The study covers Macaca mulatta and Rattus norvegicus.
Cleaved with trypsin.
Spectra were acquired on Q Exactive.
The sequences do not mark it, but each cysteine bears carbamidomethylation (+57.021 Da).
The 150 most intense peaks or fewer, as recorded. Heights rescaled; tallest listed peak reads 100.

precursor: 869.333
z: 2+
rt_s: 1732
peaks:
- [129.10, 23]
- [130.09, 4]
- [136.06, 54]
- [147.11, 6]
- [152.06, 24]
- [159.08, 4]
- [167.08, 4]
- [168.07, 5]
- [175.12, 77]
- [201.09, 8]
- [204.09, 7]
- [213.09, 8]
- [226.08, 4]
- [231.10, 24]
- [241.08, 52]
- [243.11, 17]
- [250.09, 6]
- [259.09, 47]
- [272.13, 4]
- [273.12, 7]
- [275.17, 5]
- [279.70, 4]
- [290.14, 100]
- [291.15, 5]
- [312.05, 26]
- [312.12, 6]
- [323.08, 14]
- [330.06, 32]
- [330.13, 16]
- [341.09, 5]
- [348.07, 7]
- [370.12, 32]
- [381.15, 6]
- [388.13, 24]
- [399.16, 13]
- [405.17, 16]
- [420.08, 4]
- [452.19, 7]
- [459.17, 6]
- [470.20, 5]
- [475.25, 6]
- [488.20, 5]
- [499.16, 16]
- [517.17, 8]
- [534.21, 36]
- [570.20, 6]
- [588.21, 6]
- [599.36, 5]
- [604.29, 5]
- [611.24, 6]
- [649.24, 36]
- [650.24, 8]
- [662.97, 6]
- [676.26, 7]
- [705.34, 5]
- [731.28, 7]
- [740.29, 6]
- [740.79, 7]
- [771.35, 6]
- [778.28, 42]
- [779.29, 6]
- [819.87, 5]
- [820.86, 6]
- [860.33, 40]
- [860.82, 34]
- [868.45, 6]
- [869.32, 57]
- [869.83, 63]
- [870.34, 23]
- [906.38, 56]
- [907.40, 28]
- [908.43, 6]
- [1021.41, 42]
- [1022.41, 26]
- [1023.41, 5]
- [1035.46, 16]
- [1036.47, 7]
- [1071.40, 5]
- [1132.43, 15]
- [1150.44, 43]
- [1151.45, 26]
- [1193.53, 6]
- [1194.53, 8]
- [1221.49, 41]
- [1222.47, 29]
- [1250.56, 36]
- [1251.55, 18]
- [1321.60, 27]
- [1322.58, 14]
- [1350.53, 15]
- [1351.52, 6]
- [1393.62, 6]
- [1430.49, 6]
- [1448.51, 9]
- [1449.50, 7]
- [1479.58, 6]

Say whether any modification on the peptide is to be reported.
No reportable modification.

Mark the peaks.
175.12 = y1 +R, 290.14 = y2 +D, 405.17 = y3 +D, 534.21 = y4 +E, 649.24 = y5 +D, 778.28 = y6 +E, 906.38 = y7 +K, 1021.41 = y8 +D, 1150.44 = y9 +E, 1221.49 = y10 +A, 611.24 = y10²⁺, 1350.53 = y11 +E, 1479.58 = y12 +E, 740.29 = y12²⁺, 259.09 = b2 +EE, 388.13 = b3 +E, 517.17 = b4 +E, 588.21 = b5 +A, 1448.51 = b12, 272.13 = y2-H2O, 273.12 = y2-NH3, 1132.43 = y9-H2O, 731.28 = y12-H2O²⁺, 241.08 = b2-H2O, 370.12 = b3-H2O, 499.16 = b4-H2O, 570.20 = b5-H2O, 1071.40 = b9-H2O, 1430.49 = b12-H2O, 231.10 = a2, 860.33 = precursor-H2O²⁺, 869.32 = precursor²⁺, 201.09 = internal EA, 312.12 = internal EEA-H2O, 330.13 = internal EEA, 459.17 = internal EEEA, 291.15 = y2+i, 650.24 = y5+i, 740.79 = y12²⁺+i, 779.29 = y6+i, 860.82 = precursor-H2O²⁺+i, 869.83 = precursor²⁺+i, 1022.41 = y8+i, 1023.41 = y8+2i, 1151.45 = y9+i, 1351.52 = y11+i

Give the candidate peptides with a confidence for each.
EEEEAEDKEDEDDR
Confidence: confident, 99%

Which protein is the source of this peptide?
Calreticulin (Calr, P18418, Rattus norvegicus), residues 378 to 391.

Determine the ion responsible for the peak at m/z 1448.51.
Peak m/z 1448.51 -> b12: the first 12 residues (EEEEAEDKEDED), charge 1+.